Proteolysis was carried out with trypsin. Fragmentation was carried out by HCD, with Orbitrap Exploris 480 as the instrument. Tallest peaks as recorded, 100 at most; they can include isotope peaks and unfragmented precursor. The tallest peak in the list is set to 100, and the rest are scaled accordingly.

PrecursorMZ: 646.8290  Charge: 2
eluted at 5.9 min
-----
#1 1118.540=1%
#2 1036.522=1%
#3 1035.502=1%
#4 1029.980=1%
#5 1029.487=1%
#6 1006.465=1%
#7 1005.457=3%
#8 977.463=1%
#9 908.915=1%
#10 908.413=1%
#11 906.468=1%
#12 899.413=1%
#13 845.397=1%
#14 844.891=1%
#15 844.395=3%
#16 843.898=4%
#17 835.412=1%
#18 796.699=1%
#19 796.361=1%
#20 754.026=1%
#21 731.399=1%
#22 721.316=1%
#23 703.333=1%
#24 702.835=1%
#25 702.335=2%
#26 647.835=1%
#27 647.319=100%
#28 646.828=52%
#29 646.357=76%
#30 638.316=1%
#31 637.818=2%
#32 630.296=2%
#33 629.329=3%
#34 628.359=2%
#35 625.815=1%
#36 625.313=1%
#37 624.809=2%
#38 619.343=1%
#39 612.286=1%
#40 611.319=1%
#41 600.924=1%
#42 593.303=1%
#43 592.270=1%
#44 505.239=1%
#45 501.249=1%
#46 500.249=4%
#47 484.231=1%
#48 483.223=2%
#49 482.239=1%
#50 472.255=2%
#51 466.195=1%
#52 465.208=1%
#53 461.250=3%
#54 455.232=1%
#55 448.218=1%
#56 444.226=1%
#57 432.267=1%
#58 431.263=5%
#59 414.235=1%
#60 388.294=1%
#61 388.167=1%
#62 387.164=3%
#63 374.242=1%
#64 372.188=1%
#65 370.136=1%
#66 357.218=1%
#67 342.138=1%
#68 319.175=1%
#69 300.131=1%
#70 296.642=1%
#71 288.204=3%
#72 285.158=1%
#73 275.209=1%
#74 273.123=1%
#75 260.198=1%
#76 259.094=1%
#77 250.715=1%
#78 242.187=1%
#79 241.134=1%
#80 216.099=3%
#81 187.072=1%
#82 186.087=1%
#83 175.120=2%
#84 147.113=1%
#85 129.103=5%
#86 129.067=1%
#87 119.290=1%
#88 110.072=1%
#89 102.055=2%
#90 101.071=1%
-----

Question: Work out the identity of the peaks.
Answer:
102.055 → imm E
175.120 → y1
241.134 → b2-NH3
288.204 → y2
619.343 → y5
637.818 → precursor-H2O++
638.316 → precursor-H2O++ isotope
646.828 → precursor++
977.463 → a9
1005.457 → b9
1006.465 → b9 isotope
1035.502 → y9
1118.540 → b10

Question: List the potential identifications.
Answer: TREASETTEIR (prob. 0.99)
Likely co-fragmented peptide: VKDEAGGGQGAEAGGKEPGEPRQTAEESGESGR [z=5] - y3 319.175, y4 448.218, y5 505.239, y6 592.270, y7 721.316